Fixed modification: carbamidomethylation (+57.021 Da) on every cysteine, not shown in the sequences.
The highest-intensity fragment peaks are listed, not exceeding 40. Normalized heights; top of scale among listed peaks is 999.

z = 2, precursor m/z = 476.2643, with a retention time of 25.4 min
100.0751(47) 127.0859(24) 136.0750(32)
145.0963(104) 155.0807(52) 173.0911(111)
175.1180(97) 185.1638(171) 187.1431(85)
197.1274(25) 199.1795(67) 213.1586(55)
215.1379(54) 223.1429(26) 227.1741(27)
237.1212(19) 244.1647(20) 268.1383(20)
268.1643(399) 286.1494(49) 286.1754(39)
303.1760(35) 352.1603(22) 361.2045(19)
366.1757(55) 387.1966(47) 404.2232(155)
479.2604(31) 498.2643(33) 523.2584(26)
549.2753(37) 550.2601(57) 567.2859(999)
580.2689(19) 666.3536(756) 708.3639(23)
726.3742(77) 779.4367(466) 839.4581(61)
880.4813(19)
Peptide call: ATLVYTQR, near certain
Modified residues: none | Elemental formula: C42H70N12O13 | Monoisotopic mass: 950.5185 Da | Mass error: -4.7 ppm | Intensity explained: 86% | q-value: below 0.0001 | Neutral mass: 950.514 Da
Annotated peaks:
567.2859  y4
666.3536  y5
779.4367  y6
268.1643  b3-H2O
185.1638  internal LV-CO
404.2232  y3
173.0911  b2
145.0963  a2
175.1180  y1
187.1431  internal TL-CO
550.2601  y4-NH3
213.1586  internal LV
215.1379  internal TL
155.0807  b2-H2O
286.1494  y2-NH3
387.1966  y3-NH3
286.1754  b3
549.2753  y4-H2O
303.1760  y2
136.0750  Y immonium
197.1274  internal TL-H2O
880.4813  y7

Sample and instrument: Proteins were subjected to digestion with trypsin. Measured on Orbitrap Fusion Lumos (HCD).